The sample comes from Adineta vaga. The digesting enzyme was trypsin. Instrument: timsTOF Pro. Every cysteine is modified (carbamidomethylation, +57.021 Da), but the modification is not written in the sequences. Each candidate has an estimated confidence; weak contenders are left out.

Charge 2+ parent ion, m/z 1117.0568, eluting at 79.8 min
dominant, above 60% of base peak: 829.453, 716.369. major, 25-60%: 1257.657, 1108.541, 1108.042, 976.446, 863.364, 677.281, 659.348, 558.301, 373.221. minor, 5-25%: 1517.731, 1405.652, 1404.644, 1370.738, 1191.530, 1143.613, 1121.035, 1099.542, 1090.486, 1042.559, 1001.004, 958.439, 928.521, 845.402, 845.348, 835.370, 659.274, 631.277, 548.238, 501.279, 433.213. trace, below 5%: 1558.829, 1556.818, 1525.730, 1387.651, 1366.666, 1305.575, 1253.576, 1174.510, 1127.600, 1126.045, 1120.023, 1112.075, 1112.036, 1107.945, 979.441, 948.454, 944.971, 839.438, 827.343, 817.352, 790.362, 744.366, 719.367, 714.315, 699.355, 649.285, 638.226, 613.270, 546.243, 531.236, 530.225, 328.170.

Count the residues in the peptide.
Peptide length = 20 residues.

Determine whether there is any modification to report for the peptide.
Nope.

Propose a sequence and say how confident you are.
MTLSDEWLNTNVLGTGQPTR (99%)

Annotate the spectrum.
328.170 (b3-H2O), 373.221 (y3), 433.213 (b4), 501.279 (y4), 530.225 (b5-H2O), 548.238 (b5), 558.301 (y5), 649.285 (a6), 659.274 (b6-H2O), 659.348 (y6), 677.281 (b6), 716.369 (y7), 829.453 (y8), 835.370 (a7), 845.348 (b7-H2O), 863.364 (b7), 928.521 (y9), 948.454 (a8), 958.439 (b8-H2O), 976.446 (b8), 1001.004 (y18++), 1042.559 (y10), 1090.486 (b9), 1108.042 (parent-H2O++), 1108.541 (parent-NH3++), 1143.613 (y11), 1174.510 (b10-NH3), 1191.530 (b10), 1257.657 (y12), 1305.575 (b11), 1370.738 (y13), 1404.644 (b12), 1405.652 (b12 13C), 1517.731 (b13), 1556.818 (y14)

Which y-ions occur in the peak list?
y3, y4, y5, y6, y7, y8, y9, y10, y11, y12, y13, y14 and y18.